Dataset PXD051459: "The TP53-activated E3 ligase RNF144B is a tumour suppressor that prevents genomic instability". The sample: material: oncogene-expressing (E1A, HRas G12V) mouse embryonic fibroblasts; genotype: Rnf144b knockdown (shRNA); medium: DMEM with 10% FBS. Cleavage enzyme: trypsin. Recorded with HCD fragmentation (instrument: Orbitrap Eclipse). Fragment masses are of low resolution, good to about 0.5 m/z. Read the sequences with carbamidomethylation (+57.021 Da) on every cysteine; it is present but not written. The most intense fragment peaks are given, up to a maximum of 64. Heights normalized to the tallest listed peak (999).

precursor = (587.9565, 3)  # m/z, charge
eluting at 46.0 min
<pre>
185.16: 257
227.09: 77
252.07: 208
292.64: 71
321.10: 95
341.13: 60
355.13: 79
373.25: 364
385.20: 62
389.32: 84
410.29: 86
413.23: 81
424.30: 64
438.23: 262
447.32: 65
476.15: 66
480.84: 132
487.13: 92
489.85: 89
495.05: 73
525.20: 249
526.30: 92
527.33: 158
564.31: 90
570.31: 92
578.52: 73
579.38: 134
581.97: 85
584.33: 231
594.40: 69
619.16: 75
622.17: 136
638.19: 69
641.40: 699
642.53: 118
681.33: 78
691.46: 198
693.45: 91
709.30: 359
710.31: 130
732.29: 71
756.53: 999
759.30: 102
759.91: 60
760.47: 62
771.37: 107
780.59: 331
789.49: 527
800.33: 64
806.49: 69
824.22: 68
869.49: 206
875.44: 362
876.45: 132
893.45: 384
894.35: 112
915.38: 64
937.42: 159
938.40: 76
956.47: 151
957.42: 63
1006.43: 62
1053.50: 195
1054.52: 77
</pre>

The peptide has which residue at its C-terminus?
It is lysine (K).

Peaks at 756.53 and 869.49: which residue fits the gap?
The distance between the peaks is 112.96, which fits the residue mass of leucine or isoleucine (L/I), 113.08.

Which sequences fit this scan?
AIGGHWSPSLDGPNPEK 99%

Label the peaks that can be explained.
185.16  b2
292.64  y5++
321.10  y6++
373.25  y3
438.23  b9-H2O++
447.32  b9++
487.13  y4
527.33  y10++
564.31  y16+++
581.97  prec-H2O+++
584.33  y5
641.40  y6
642.53  y6 iso1
681.33  a7
709.30  b7
710.31  b7 iso1
732.29  y13++
756.53  y7
780.59  y15-H2O++
789.49  y15++
806.49  b8
869.49  y8
875.44  b9-H2O
876.45  b9-H2O iso1
893.45  b9
894.35  b9 iso1
956.47  y9
957.42  y9 iso1
1006.43  b10
1053.50  y10
1054.52  y10 iso1

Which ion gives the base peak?
The identity of the m/z 756.53 peak is y7: the last 7 residues (DGPNPEK), charge 1+.

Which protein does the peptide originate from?
Cell division cycle and apoptosis regulator protein 1 (Ccar1, Q8CH18), residues 496 to 512.